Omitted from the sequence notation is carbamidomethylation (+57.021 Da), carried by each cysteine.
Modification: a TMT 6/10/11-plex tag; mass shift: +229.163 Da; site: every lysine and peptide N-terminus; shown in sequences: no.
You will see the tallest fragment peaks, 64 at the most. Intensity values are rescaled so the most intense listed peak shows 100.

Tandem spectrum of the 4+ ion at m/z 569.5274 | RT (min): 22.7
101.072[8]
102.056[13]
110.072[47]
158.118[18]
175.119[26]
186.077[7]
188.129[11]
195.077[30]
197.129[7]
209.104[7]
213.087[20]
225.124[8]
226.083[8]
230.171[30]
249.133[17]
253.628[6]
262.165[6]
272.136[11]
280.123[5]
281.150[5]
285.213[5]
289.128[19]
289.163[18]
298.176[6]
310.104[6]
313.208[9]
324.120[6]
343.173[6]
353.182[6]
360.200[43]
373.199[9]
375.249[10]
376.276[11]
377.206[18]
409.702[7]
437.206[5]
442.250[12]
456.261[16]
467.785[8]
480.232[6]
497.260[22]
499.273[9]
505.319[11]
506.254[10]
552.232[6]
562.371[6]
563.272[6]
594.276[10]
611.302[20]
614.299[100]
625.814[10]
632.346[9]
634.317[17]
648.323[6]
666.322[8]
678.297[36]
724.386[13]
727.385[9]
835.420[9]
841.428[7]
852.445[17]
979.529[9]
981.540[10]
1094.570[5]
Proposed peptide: M(+15.99)EGDLNEMEIQLNHSNR, 35%
Neutral mass: 2274.080 Da
Assignments:
ion	m/z
imm(Q)	101.072
imm(E)	102.056
imm(H)	110.072
y1+	175.119
whole tag	230.171
y2-NH3+	272.136
y2+	289.163
b1+	377.206
b2-CH4SO+	442.250
b3-CH4SO+	499.273
b2+	506.254
b3+	563.272
b4-CH4SO+	614.299
b4+	678.297
b5-CH4SO+	727.385
b6-CH4SO+	841.428

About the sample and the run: The biological material was derived from Mus musculus. Conditions of this sample: strain: C57BL/6 background; material: tibialis anterior muscle; health: mixed: healthy and Duchenne muscular dystrophy models; time: 80 weeks of age; multiplexed genotypes: wild type, mdx, mdx52 (3 mice each); fraction: IEF fraction 43. Digestion was done with trypsin. Instrument used: Q Exactive. Fragmentation used: HCD.